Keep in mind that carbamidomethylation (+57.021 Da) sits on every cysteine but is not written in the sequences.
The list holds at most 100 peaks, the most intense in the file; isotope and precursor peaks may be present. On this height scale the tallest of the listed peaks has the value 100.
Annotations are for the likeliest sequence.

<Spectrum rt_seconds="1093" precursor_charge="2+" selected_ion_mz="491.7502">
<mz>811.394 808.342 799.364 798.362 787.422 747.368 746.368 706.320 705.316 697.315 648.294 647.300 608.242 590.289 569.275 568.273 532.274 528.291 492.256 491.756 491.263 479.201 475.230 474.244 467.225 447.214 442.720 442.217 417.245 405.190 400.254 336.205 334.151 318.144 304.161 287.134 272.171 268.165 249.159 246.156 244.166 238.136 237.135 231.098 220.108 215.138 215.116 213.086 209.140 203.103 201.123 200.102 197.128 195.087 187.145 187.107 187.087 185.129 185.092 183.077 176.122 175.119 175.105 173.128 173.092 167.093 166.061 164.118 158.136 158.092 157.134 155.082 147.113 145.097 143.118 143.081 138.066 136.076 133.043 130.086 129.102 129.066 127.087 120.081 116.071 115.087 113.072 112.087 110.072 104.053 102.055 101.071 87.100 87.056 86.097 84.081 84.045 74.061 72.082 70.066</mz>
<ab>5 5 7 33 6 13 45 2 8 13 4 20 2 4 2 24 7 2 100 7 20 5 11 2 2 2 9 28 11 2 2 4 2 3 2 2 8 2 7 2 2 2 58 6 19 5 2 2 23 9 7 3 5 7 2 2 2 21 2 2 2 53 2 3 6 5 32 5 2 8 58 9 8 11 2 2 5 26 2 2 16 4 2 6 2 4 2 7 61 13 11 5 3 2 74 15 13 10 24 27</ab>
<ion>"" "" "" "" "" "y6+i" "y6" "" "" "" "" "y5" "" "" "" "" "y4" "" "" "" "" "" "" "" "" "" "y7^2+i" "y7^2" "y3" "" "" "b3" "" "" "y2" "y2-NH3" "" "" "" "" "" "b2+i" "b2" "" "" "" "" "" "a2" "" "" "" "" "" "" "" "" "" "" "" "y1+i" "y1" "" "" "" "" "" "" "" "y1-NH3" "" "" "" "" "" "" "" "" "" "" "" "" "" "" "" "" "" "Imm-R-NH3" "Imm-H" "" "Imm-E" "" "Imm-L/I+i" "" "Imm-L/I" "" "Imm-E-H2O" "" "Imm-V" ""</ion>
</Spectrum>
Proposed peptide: VHVDDLER (confident)
Modified residues: none; Theoretical neutral mass: 981.4880 Da; Share of listed intensity explained: 42%; Bond coverage: 7 of 7; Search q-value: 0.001; From protein: Hydrolase, alpha/beta fold family (MXAN_3972, Q1D5C1)

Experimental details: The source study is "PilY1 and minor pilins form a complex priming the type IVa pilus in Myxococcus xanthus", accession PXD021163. In terms of species, the sample is from Myxococcus xanthus DK 1622. Proteolytic enzyme: trypsin. Note that the instrument was Q Exactive.